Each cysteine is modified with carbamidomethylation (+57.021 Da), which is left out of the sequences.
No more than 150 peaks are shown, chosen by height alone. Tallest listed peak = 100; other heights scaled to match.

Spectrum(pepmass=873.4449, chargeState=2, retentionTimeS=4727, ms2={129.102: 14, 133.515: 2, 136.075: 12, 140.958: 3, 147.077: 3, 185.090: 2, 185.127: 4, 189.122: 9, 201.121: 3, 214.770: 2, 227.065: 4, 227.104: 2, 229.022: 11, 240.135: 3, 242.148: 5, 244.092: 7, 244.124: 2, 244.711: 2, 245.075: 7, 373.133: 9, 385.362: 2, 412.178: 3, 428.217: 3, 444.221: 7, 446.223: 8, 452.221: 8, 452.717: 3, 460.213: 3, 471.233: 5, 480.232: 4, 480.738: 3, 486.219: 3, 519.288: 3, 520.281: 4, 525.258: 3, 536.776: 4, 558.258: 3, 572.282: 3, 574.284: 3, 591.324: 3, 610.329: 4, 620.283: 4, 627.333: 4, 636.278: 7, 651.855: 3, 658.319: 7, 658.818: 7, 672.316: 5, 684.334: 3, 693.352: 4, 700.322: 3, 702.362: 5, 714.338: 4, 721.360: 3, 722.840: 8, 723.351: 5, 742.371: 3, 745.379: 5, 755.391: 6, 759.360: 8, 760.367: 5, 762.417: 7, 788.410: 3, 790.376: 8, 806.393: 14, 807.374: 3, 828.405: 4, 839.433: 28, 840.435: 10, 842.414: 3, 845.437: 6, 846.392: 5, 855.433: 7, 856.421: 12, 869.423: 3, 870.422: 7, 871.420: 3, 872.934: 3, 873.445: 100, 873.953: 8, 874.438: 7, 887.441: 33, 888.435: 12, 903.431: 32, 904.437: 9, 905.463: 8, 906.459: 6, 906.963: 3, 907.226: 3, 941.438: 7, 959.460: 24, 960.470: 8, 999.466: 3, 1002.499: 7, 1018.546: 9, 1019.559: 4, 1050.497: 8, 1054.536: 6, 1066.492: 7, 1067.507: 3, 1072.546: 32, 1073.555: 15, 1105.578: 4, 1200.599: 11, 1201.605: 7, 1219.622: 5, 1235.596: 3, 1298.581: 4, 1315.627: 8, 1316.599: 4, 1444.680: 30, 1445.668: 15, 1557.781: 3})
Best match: KETSPESSLIQDEIAV (99%)
Modifications: none
Mass error: +1.2 ppm
Bonds covered: 10 of 15
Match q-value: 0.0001
Protein's organism: Homo sapiens
Observed mass: 1744.875 Da
Residues whose order the peaks leave open: K1-S4, P5-E6, A15-V16
Annotation:
189.122 y2
240.135 b2-H2O
373.133 int(QDE)
428.217 b4-H2O
446.223 b4
471.233 b9-H2O++
480.232 b9++
486.219 int(IQDE)
525.258 b5-H2O
536.776 b10++
627.333 int(PESSLI)
658.319 b12++
658.818 b12++ M+1
672.316 b6
714.338 b13-NH3++
722.840 b13++
759.360 b7
760.367 b7 M+1
806.393 b15-NH3++
846.392 b8
873.445 parent++
873.953 parent++ M+1
941.438 b9-H2O
959.460 b9
960.470 b9 M+1
1054.536 b10-H2O
1072.546 b10
1073.555 b10 M+1
1200.599 b11
1201.605 b11 M+1
1315.627 b12
1444.680 b13
1557.781 b14
Another precursor seems to contribute: KDLYANTVLSGGTTMYPGIADRM(ox)Q/3 at m/z 873.42, with y1 147.077, y5 636.278, y8 903.431, b8 905.463, b9 1018.546, y9 1066.492, b10 1105.578, b12 1219.622, y11 1298.581

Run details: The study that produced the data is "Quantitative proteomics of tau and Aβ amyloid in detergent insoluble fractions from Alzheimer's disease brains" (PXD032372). Species of origin: Homo sapiens. The sample: material: frontal cortex; clinical group: Alzheimer's disease. Proteins were subjected to digestion with Lys-N. Instrument and fragmentation method: Orbitrap Eclipse, HCD.